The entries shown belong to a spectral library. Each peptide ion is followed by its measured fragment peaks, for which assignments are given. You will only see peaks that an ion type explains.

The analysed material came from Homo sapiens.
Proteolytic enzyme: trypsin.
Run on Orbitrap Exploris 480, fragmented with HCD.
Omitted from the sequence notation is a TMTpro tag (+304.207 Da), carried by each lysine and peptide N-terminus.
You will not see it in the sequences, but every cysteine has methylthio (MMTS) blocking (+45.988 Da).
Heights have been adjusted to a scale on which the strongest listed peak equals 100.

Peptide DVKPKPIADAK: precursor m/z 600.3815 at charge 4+
305.215 [100.0] intact tag
420.242 [45.2] b1
451.321 [98.6] y1
504.347 [24.0] y2-18
522.358 [88.5] y2
637.385 [23.2] y3
708.421 [40.8] y4
918.559 [65.2] y6
Probability: 0.99

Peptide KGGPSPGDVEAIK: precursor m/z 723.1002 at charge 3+
270.109 [12.9] PGD internal
305.215 [60.0] intact tag
426.284 [25.6] b3^2
451.320 [100.0] y1
518.326 [17.8] b5^2
564.405 [31.0] y2
635.441 [35.5] y3
652.876 [39.7] b8^2
702.413 [13.8] b9^2
737.517 [20.1] b1
764.486 [14.9] y4
766.934 [26.8] b10^2
802.452 [10.4] b11^2
863.553 [21.2] y5
1132.651 [22.2] y8
Probability: 0.99

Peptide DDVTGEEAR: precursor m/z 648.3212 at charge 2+
112.087 [15.6] Imm-R-17
158.093 [39.1] y1-17
159.077 [16.2] TG internal
175.119 [100.0] y1
229.130 [25.6] y2-17
246.156 [88.3] y2
305.215 [41.0] intact tag
375.199 [28.1] y3
420.243 [14.7] b1
535.268 [35.5] b2
634.338 [23.9] b3
662.311 [23.6] y6
761.378 [89.5] y7
792.409 [14.7] b5
876.406 [57.2] y8
921.450 [15.3] b6
Probability: 0.99

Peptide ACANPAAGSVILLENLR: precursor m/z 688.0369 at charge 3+
141.103 [7.4] PA-28 internal
169.097 [7.8] PA internal
175.119 [10.3] y1
227.176 [4.2] IL internal
240.135 [3.9] PAA internal
244.093 [2.6] EN internal
297.156 [3.6] PAAG internal
376.252 [7.9] b1
385.220 [2.8] y3-17
402.247 [6.3] y3
525.249 [11.4] b2
531.289 [7.3] y4
596.286 [17.8] b3
644.373 [11.8] y5
682.335 [7.8] a4
710.329 [100.0] b4
757.457 [15.3] y6
870.540 [19.4] y7
969.611 [5.8] y8
1056.642 [2.4] y9
1113.663 [12.8] y10
1184.703 [11.1] y11
1255.741 [3.0] y12
Probability: 0.99